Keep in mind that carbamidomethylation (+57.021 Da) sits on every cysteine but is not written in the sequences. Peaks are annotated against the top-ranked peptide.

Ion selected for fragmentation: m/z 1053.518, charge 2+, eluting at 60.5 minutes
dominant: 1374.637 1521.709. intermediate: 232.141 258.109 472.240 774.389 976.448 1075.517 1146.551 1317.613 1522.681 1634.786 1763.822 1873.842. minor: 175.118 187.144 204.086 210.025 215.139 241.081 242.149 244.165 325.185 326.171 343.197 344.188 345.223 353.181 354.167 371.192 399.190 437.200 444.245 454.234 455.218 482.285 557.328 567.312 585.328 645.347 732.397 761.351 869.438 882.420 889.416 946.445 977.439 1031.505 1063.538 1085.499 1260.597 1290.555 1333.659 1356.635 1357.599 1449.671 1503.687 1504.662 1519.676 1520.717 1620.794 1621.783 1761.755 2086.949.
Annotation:
* 175.118 = y1
* 187.144 = a2
* 215.139 = b2
* 232.141 = y2
* 242.149 = internal LQ
* 258.109 = internal QE
* 325.185 = b3-H2O
* 326.171 = b3-NH3
* 343.197 = b3
* 345.223 = y3
* 353.181 = internal LQE-H2O
* 371.192 = internal LQE
* 444.245 = a4
* 454.234 = b4-H2O
* 455.218 = b4-NH3
* 472.240 = b4
* 482.285 = y4
* 557.328 = a5
* 567.312 = b5-H2O
* 585.328 = b5
* 645.347 = y5
* 732.397 = b6
* 761.351 = y14++
* 774.389 = y6
* 882.420 = y16++
* 889.416 = y7
* 946.445 = y17++
* 976.448 = y8
* 1031.505 = b10
* 1075.517 = y9
* 1146.551 = y10
* 1260.597 = y11
* 1317.613 = y12
* 1356.635 = y13-H2O
* 1357.599 = y13-NH3
* 1374.637 = y13
* 1503.687 = y14-H2O
* 1504.662 = y14-NH3
* 1521.709 = y14
* 1634.786 = y15
* 1763.822 = y16
Potential peptides:
1) TLQEIFGGNAVSDEYHIGR - secure
Monoisotopic mass: 2105.0178 Da; Explained intensity: 86%; Bond coverage: 17 of 18; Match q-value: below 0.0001; Precursor neutral mass: 2105.021 Da; Order taken from the database: T1-L2

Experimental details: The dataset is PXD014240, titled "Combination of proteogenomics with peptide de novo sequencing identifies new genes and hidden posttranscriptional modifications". Material from Sordaria macrospora was analysed. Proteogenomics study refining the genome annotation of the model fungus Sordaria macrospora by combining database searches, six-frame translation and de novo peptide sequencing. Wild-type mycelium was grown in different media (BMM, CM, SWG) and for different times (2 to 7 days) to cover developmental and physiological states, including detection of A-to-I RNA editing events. Conditions of this sample: strain: R19027 (wild type); genotype: wild type; genome: PRJNA391581; material: mycelium; time: 7 days; medium: BMM liquid medium; method: trypsin digestion, pH 8. Enzymatic digestion was performed using trypsin.